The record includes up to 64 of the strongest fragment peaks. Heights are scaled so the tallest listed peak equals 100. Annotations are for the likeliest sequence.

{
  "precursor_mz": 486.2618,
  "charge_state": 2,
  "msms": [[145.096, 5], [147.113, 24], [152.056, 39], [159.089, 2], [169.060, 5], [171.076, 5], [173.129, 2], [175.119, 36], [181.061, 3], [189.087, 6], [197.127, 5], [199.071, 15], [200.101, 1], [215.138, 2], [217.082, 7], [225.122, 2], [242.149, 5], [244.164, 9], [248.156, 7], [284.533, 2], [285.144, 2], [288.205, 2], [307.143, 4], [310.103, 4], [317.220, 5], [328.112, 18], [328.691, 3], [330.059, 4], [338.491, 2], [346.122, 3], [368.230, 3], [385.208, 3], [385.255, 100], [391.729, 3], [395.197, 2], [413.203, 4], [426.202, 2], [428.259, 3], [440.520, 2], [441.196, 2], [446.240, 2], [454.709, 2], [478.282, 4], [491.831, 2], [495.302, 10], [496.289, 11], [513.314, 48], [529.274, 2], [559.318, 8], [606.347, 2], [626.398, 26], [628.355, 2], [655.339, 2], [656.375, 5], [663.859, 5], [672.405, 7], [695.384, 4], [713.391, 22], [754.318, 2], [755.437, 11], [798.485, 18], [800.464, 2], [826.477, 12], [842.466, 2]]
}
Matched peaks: 175.119 y_1 | 189.087 a_2 | 199.071 b_2-H2O | 217.082 b_2 | 242.149 int. IQ | 288.205 y_2 | 328.112 b_3-H2O | 346.122 b_3 | 368.230 y_3-NH3 | 385.255 y_3 | 441.196 b_4-H2O | 495.302 y_4-H2O | 496.289 y_4-NH3 | 513.314 y_4 | 626.398 y_5 | 755.437 y_6 | 842.466 y_7
Peptide: ESEIQPLR
Match confidence: 99%
Calculated monoisotopic mass: 970.5084 Da; Precursor mass error: +0.7 ppm; Bond coverage: 7 of 7; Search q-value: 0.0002; From protein: CID domain-containing protein (nrd-1, O01864); Location: 125-132; Taxon: Caenorhabditis elegans

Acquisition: Sample from Caenorhabditis elegans. Conditions of this sample: material: whole worm lysate, RNA bait pulldown; time: gravid adult; medium: NGM plates with E. coli HB101. The sample was digested using trypsin. Note that the instrument was Q Exactive. Processing: isotope clusters collapsed and converted to charge 1; other peaks left as measured.